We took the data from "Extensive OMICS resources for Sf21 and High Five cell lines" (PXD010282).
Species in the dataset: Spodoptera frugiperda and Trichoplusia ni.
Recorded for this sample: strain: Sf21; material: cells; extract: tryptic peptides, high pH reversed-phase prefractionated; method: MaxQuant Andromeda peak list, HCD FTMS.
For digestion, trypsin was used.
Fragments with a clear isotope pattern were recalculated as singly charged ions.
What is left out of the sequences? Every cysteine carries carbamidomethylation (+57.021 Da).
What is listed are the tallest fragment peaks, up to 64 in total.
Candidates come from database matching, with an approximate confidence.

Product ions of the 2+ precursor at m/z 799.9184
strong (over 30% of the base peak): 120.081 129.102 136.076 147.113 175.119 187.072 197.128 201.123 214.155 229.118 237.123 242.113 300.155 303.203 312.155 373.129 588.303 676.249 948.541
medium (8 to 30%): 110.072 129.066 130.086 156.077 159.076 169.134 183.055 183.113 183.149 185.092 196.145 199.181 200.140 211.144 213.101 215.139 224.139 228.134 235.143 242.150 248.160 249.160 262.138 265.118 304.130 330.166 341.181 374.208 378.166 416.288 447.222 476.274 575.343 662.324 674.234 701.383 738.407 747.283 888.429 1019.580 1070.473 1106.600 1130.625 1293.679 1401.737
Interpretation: QLYDM(+15.99)FQQILGVK
Confidence in the match: 0.70
Observed mass: 1597.822 Da
What each peak is: {"y1": 147.113, "y3": 303.203, "y4": 416.288, "b2": 242.150, "y1-H2O": 129.102, "y1-NH3": 130.086, "y10-CH4SO": 1130.625, "y11-CH4SO": 1293.679, "b2-H2O": 224.139, "a2": 214.155, "F immonium": 120.081, "Y immonium": 136.076}